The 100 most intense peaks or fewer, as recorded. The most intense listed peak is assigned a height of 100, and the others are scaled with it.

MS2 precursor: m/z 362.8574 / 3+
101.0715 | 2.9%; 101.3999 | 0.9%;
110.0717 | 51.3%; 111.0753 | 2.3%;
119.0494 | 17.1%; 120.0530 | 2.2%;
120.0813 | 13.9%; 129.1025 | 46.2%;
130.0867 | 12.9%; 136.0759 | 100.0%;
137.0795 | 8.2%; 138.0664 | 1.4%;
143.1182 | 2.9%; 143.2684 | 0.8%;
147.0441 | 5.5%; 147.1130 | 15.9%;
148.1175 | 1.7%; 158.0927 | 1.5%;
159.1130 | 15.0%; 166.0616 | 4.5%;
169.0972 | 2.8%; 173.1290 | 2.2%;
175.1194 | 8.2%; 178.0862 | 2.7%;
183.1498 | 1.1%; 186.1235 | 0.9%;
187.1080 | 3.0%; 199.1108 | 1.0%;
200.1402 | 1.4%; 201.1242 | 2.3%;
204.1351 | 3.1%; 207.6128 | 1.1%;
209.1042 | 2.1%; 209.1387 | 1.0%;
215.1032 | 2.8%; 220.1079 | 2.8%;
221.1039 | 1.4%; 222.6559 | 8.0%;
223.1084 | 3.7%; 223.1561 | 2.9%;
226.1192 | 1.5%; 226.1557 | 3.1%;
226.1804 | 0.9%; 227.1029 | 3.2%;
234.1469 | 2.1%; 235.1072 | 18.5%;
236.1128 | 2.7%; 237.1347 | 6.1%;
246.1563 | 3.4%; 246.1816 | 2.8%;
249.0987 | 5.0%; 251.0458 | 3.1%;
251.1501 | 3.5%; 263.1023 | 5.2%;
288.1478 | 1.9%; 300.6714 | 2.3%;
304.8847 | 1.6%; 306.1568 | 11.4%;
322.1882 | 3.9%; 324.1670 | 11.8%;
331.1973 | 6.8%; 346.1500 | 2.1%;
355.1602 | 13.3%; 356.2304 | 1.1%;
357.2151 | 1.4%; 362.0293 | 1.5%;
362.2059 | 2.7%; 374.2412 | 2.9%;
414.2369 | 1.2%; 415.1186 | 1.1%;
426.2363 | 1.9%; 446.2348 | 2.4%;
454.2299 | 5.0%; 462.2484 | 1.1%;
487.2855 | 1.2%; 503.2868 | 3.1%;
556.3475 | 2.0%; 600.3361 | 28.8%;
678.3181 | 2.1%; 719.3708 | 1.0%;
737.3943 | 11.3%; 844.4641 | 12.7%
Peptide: YSVHPEQVK - 0.99
Modifications: none
Elemental formula: C49H75N13O15
Mass error: -0.2 ppm
Intensity explained: 66%
Bond coverage: 7 of 8
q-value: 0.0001
Protein match: 4-deoxy-L-threo-5-hexosulose-uronate ketol-isomerase (kduI, P50843)
Residues: 5-13
Organism: Bacillus subtilis
Observed mass: 1085.550 Da
Residues whose order the peaks leave open: S2-V3
Peak labels: 147.1130 y1, 246.1816 y2, 374.2412 y3, 503.2868 y4, 600.3361 y5, 300.6714 y5++, 737.3943 y6, 462.2484 y8++, 129.1025 y1-H2O, 130.0867 y1-NH3, 356.2304 y3-H2O, 357.2151 y3-NH3, 223.1084 a2, 159.1130 int SV-CO, 169.0972 int SV-H2O, 187.1080 int SV, 209.1387 int VH-CO, 227.1029 int PE, 237.1347 int VH, 306.1568 int SVH-H2O, 324.1670 int SVH, 355.1602 int PEQ, 454.2299 int PEQV, 101.0715 immonium Q, 110.0717 immonium H, 136.0759 immonium Y, 111.0753 immonium H isotope, 137.0795 immonium Y isotope, 148.1175 y1 isotope

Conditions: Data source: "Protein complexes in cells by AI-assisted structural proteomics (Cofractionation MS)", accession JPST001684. The material is from Bacillus subtilis subsp. subtilis str. 168. Protein cleavage by trypsin. Instrument used: Q Exactive.